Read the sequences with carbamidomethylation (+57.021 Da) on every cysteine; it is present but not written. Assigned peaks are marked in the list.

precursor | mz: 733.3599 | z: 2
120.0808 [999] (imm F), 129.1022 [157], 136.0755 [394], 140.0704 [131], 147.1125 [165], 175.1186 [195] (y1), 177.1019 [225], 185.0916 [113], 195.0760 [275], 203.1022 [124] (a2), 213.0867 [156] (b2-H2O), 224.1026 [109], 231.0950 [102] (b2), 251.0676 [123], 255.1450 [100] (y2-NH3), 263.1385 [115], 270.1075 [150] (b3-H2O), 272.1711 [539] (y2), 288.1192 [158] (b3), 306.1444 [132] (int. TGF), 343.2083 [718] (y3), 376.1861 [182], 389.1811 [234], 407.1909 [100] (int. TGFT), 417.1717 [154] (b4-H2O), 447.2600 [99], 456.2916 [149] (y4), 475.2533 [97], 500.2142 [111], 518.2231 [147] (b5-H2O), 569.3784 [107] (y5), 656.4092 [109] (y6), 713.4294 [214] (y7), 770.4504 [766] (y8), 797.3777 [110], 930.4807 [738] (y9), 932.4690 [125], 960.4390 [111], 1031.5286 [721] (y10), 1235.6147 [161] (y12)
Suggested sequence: ETGFTCGGSLIAPR
Reliability: very high
Competing matches: none in contention
Elemental formula: C62H100N18O21S | Calculated monoisotopic mass: 1464.7031 Da | Precursor error: +1.5 ppm | Share of listed intensity explained: 70% | Bond coverage: 12 of 13 | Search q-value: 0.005 | Neutral mass: 1464.705 Da | Order not shown by the fragments: E1-T2

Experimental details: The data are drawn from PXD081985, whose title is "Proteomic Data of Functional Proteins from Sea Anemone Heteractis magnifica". Sample conditions: organism: Heteractis magnifica; material: tentacle tissue. The proteins had been digested by trypsin. For these measurements the instrument was Q Exactive and fragmentation was done by HCD.